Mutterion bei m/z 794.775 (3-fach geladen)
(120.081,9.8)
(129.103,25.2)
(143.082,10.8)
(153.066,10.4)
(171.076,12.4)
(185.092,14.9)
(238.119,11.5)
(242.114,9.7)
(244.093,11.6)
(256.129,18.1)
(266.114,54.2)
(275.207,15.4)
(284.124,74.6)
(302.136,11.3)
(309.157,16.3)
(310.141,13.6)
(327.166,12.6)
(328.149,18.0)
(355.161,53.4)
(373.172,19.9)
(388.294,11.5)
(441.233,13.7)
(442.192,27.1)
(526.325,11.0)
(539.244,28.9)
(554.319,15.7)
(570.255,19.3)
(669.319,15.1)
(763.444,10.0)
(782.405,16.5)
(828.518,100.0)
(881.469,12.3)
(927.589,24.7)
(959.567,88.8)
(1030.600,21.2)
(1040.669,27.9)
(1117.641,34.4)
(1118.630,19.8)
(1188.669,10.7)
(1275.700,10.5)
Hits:
- [+42.0106]-ASTATTVPTQDQVLVPETLLKK (0.90)
Formula: C105H180N26O36; Cleavages seen: 7 of 21
Assignments: y1-H2O (129.10), y2 (275.21), b3-H2O (284.12), b3 (302.14), internal PTQ-H2O (309.16), internal PET-H2O (310.14), internal PTQ (327.17), internal PET (328.15), b4-H2O (355.16), b4 (373.17), y3 (388.29), internal PETL (441.23), internal PTQD (442.19), internal PETLL (554.32), internal PTQDQ (570.26), internal PTQDQV (669.32), y7 (828.52), y8 (927.59), y9 (1040.67)

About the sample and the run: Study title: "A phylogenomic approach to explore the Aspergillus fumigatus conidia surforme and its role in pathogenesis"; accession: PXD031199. Sample details: material: conidial surface peptides (trypsin shaving); medium: potato dextrose agar. Enzyme used for proteolysis: trypsin. Spectra from Q Exactive HF.